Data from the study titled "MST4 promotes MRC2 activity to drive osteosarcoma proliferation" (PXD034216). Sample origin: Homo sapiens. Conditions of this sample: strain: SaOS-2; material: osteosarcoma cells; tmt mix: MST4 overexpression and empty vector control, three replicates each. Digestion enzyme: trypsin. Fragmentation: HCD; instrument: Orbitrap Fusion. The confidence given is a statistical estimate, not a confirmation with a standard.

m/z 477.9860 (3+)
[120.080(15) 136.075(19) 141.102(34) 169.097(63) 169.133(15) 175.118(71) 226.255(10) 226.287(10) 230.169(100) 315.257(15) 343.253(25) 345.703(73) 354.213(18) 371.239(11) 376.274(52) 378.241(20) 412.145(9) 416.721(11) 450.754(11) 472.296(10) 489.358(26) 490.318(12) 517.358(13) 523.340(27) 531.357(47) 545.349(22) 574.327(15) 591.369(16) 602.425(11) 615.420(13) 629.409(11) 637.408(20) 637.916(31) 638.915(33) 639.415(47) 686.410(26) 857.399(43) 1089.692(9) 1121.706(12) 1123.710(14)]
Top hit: [+229.1629]-IFTLK[+229.1629]PVR
Assignment confidence: 0.99
Modifications: a TMT 6/10/11-plex tag on the N-terminus and a TMT 6/10/11-plex tag on K5
Theoretical neutral mass: 1430.9379 Da
Mass error: -1.2 ppm
Bonds covered: 5 of 7
Protein: Nucleoporin SEH1 (SEH1L, Q96EE3)
Protein positions: 247-254
Protein's organism: Homo sapiens
Measured neutral mass: 1430.936 Da
Annotated peaks:
y1: 175.118
y3: 371.239
y7: 1089.692
y7(2+): 545.349
b1: 343.253
b2: 490.318
b3: 591.369
b5(2+): 531.357
y3-NH3: 354.213
a1: 315.257
imm. F: 120.080
whole tag: 230.169